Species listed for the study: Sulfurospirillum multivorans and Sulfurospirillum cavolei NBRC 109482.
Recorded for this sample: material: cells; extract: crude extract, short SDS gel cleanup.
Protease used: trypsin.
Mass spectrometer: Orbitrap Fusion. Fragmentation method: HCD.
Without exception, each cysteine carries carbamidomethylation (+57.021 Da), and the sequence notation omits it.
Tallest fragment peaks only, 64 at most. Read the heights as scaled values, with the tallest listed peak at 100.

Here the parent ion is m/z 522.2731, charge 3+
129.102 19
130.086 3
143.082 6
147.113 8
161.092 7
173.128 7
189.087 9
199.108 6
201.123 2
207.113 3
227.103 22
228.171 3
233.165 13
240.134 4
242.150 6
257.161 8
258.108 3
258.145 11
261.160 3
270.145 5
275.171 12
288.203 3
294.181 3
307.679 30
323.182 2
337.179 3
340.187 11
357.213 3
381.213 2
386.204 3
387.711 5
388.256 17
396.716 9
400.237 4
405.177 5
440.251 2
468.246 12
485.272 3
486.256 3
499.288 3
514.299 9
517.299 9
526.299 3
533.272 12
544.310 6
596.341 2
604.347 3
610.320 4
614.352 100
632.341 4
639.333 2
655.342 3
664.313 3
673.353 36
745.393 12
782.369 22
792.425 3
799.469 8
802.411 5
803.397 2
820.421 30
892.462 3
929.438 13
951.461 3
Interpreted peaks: 614.35 is y(5), 673.35 is b(6), 307.68 is y(5)++, 820.42 is b(7), 227.10 is int. PE, 129.10 is y(1)-H2O, 388.26 is y(3), 745.39 is y(6), 468.25 is int. PEIQ, 533.27 is int. KQEF, 275.17 is y(2), 340.19 is int. PEI, 258.15 is y(2)-NH3, 189.09 is b(2), 517.30 is y(4), 257.16 is y(2)-H2O, 147.11 is y(1), 161.09 is a(2), 173.13 is int. TV-CO, 544.31 is b(5), 242.15 is int. IQ, 199.11 is int. PE-CO, 802.41 is b(7)-H2O, 405.18 is int. QEF, 270.15 is b(3)-H2O, 792.43 is a(7), 526.30 is b(5)-H2O, 655.34 is b(6)-H2O, 130.09 is y(1)-NH3, 228.17 is int. VK, 258.11 is int. QE, 386.20 is int. KQE, 892.46 is y(7), 485.27 is int. VKQE, 337.18 is b(6)++, 499.29 is y(4)-H2O, 951.46 is b(8), 596.34 is y(5)-H2O, 201.12 is int. TV, 639.33 is y(10)++, 803.40 is b(7)-NH3
Rank 1: STVKQEFMPEIQK (almost certain)
Monoisotopic mass: 1563.7967 Da
Mass error: +0.5 ppm
Intensity explained: 77%
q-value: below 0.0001
From protein: Outer membrane peptidoglycan-binding protein (SMUL_2633, A0AA86ANZ5)
Organism: Sulfurospirillum multivorans
Measured neutral mass: 1563.797 Da
Order taken from the database: S1-T2, K4-Q5
Probably mixed in: IFGDTQSFK (2+), giving 261.16 is b(2), 294.18 is y(2), 381.21 is y(3), 610.32 is y(5), 782.37 is y(7), 929.44 is y(8)